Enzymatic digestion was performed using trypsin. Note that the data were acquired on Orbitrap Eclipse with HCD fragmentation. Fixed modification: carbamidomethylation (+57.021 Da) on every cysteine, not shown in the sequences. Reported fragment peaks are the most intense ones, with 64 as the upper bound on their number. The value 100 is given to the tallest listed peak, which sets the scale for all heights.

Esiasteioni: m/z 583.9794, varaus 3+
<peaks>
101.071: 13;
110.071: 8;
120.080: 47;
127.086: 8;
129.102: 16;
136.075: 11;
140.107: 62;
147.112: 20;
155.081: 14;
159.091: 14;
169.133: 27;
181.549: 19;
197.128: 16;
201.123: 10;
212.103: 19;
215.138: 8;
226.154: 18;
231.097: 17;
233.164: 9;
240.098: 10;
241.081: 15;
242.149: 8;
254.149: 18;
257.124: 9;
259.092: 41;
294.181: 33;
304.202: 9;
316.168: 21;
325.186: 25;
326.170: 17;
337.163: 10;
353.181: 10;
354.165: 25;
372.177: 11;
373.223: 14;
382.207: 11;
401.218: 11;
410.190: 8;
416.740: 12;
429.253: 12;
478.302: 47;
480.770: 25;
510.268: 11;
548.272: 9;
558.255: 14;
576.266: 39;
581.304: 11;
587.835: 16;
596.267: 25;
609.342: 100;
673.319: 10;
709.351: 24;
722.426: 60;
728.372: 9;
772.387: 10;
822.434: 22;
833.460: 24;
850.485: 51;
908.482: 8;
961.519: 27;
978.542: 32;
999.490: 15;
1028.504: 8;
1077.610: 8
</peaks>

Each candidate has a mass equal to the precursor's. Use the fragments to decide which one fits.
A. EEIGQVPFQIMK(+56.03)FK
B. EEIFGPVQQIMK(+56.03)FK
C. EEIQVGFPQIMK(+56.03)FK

Which one? B, EEIFGPVQQIMK(+56.03)FK. Matched b and y ions: 9 for A, 15 for B and 9 for C.

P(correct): 90%
Peak labels:
mz,ion
147.11,y1
294.18,y2
478.30,y3
609.34,y4
722.43,y5
850.49,y6
978.54,y7
1077.61,y8
587.84,y9++
259.09,b2
372.18,b3
576.27,b5
673.32,b6
772.39,b7
1028.50,b9
129.10,y1-H2O
833.46,y6-NH3
961.52,y7-NH3
241.08,b2-H2O
354.17,b3-H2O
558.26,b5-H2O
231.10,a2
548.27,a5
127.09,internal GP-CO
155.08,internal GP
169.13,internal PV-CO
197.13,internal PV
242.15,internal QI
254.15,internal GPV
257.12,internal QQ
316.17,internal MK(+56.03)
325.19,internal PVQ
382.21,internal GPVQ
401.22,internal FGPV
429.25,internal IMK(+56.03)
101.07,Imm-Q
120.08,Imm-F